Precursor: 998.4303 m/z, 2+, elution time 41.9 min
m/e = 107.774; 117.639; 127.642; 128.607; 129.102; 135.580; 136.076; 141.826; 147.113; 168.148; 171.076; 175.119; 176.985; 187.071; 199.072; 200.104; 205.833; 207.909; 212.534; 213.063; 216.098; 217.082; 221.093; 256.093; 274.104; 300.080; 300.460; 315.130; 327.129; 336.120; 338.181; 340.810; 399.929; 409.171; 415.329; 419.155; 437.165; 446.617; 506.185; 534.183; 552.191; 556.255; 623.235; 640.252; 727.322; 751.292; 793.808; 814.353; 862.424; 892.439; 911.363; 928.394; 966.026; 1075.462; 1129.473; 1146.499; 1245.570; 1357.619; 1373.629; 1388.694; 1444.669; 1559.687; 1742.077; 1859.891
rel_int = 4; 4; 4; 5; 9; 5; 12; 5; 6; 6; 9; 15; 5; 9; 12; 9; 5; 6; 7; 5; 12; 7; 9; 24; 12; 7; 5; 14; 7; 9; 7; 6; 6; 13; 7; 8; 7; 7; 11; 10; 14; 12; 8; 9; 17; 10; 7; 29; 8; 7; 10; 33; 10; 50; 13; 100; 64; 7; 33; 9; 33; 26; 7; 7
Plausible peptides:
  N[+0.9840]TGYDAQVAFNSGNSMYR | 98%
Modifications: deamidation on N1; Molecular formula: C84H122N24O31S; Theoretical neutral mass: 1994.8429 Da; Share of listed intensity explained: 74%; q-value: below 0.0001; Order taken from the database: N1-T2, G13-N14, S15-M16
Ions assigned:
175.12: y1
338.18: y2
556.26: y4
727.32: y6
814.35: y7
928.39: y8
1075.46: y9
1146.50: y10
1245.57: y11
1373.63: y12
1444.67: y13
1559.69: y14
217.08: b2
274.10: b3
437.17: b4
552.19: b5
623.24: b6
751.29: b7
911.36: y8-17
1129.47: y10-17
199.07: b2-18
256.09: b3-18
419.16: b4-18
534.18: b5-18
409.17: a4
187.07: int. DA
200.10: int. AQ
221.09: int. GY
315.13: int. DAQ
336.12: int. GYD
136.08: imm. Y

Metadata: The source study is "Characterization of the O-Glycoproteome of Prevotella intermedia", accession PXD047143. Sample from Prevotella intermedia ATCC 25611 = DSM 20706. Experimental condition: strain: ATCC 25611. Proteolysis was carried out with trypsin. Which instrument? Orbitrap Fusion Lumos.